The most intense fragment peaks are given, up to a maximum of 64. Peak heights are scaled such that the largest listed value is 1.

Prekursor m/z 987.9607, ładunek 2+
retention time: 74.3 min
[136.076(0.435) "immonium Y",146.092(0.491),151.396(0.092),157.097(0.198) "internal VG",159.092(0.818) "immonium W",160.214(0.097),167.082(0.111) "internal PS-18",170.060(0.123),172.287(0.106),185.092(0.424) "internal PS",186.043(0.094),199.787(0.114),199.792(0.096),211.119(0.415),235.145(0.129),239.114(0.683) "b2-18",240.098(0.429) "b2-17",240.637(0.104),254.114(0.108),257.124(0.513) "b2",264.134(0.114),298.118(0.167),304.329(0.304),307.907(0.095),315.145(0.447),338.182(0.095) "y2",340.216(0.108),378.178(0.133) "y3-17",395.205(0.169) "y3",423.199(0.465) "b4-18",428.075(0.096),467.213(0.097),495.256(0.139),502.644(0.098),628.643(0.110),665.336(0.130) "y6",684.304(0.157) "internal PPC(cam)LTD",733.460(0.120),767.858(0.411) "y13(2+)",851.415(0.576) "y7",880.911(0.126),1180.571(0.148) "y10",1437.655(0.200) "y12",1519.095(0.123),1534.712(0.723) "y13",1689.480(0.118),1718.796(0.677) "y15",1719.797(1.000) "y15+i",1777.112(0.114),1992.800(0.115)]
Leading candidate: QQPSPPC(cam)LTDWGNVGYR
How sure: 0.99
PTMs: carbamidomethylation on C7 | Monoisotopic mass: 1973.9054 Da | Precursor mass error: +0.7 ppm | Matched intensity: 66% | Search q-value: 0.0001 | Neutral mass: 1973.907 Da | Residues the ladder does not order: P3-S4, P6-C7, L8-D10, G12-V14, Y16-R17

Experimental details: Protein digestion was performed with trypsin. Acquisition instrument: Q Exactive.